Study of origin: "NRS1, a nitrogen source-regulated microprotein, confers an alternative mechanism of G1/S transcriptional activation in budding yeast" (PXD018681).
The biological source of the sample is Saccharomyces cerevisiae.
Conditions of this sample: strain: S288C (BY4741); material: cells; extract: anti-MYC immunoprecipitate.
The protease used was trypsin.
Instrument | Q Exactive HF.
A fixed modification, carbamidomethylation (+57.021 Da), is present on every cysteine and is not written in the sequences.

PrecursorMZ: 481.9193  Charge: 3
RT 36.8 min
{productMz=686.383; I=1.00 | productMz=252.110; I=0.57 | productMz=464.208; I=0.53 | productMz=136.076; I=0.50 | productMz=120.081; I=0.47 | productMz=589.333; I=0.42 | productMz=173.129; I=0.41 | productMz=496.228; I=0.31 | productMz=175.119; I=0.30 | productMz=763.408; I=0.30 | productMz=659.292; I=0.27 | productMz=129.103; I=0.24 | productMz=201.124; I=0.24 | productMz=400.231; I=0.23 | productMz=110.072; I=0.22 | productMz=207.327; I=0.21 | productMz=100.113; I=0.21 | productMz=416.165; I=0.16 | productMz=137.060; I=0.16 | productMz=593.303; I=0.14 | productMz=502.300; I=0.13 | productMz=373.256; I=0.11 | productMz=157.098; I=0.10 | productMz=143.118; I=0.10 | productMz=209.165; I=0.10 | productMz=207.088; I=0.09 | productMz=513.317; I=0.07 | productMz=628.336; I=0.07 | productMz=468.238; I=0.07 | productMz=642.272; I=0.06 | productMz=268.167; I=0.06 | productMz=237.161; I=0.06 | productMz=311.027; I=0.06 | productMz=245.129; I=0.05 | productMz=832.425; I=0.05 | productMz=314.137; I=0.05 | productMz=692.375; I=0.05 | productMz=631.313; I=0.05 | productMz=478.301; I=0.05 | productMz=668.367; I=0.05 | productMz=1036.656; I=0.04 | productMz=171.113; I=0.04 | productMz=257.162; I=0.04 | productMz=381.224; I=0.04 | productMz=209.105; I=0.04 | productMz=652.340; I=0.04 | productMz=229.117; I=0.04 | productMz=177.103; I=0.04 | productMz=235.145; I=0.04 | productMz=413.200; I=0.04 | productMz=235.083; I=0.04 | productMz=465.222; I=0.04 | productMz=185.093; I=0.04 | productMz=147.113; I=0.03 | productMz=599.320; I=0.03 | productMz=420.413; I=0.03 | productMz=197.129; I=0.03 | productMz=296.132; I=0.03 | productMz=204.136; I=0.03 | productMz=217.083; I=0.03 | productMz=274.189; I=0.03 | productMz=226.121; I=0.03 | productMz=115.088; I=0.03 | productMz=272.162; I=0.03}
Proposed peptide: HNPFYVPSEVVR - confident
Formula: C67H98N18O18; Monoisotopic mass: 1442.7306 Da; Matched intensity: 57%; Bond coverage: 9 of 11; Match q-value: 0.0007; Protein: Putative uncharacterized protein YLR053C (YLR053C, Q12026); Location: 85-96; Species: Saccharomyces cerevisiae; Stretches of unproven order: H1-N2, P3-F4
Fragment annotation:
  110.072 imm(H)
  120.081 imm(F)
  136.076 imm(Y)
  157.098 int. PS-CO
  175.119 y1
  185.093 int. PS
  197.129 int. VP
  201.124 int. EV-CO
  217.083 int. SE
  229.117 int. EV
  235.083 b2-NH3
  245.129 int. PF
  252.110 b2
  257.162 y2-NH3
  274.189 y2
  314.137 int. PSE
  373.256 y3
  413.200 int. VPSE
  468.238 a4
  496.228 b4
  502.300 y4
  589.333 y5
  642.272 b5-NH3
  659.292 b5
  668.367 y6-H2O
  686.383 y6